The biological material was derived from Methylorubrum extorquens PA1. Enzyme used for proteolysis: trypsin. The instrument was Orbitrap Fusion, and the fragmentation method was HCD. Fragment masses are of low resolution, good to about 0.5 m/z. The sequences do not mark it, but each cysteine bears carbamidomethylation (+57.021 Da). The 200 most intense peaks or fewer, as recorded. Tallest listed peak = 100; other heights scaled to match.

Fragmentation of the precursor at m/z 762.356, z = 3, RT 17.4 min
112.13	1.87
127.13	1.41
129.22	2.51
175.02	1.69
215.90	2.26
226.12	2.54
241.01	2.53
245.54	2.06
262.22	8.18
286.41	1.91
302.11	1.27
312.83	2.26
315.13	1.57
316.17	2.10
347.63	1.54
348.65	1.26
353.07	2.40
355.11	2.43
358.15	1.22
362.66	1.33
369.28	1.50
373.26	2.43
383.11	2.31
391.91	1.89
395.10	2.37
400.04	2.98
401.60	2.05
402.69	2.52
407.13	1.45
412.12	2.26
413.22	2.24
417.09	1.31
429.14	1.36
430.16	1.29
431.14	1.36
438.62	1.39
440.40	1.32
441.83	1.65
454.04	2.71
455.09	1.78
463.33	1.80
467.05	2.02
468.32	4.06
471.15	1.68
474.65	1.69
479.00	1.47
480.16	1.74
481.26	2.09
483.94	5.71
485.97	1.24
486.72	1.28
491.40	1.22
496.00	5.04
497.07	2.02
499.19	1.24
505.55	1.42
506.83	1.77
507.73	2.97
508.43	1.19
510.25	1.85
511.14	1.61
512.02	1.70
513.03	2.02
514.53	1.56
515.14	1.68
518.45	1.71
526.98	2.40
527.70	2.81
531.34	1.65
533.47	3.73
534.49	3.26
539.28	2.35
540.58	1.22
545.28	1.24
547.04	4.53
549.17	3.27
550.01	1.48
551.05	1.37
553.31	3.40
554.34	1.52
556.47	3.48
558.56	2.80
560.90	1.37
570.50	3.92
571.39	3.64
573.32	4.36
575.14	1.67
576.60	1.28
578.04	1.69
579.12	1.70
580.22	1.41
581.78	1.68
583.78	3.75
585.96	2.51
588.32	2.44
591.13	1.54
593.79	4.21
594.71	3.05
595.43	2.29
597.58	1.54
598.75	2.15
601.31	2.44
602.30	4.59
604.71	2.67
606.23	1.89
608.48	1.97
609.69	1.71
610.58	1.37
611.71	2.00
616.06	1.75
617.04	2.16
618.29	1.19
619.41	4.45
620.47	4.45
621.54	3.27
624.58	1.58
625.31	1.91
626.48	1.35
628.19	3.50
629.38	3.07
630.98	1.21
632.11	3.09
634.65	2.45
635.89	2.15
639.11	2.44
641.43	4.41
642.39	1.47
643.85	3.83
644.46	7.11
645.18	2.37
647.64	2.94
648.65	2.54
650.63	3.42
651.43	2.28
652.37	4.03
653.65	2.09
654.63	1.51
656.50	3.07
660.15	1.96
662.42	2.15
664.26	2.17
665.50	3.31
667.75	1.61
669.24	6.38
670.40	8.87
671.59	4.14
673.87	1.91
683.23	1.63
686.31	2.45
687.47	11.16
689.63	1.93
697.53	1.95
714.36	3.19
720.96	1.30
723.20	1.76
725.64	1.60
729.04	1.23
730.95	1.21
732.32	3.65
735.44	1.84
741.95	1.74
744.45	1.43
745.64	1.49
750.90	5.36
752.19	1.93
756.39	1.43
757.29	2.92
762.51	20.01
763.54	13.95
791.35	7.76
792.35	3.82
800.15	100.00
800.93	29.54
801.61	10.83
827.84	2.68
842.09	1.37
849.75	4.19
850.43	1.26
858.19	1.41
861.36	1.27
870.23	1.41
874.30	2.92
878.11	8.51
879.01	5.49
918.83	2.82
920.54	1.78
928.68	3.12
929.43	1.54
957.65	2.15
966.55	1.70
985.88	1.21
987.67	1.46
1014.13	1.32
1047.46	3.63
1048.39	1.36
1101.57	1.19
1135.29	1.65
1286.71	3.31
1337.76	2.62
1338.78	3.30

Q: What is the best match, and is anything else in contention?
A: GGGSGNTGVPGASPAAEGNKNQDSR (99%)

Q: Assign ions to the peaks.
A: [(800.15, "y16^2"), (687.47, "b9 or y13^2"), (670.40, "b9-NH3"), (878.11, "y18^2"), (262.22, "y2"), (619.41, "y5"), (671.59, "b9-NH3 13C"), (1286.71, "y12"), (588.32, "b8"), (316.17, "b5")]

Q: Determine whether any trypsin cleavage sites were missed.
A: 1, namely after K20.

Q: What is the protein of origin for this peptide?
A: Lipoprotein (KEC54_19145, A0AAX3WDE1), residues 61 to 85; number of other genes with the same peptide: 2.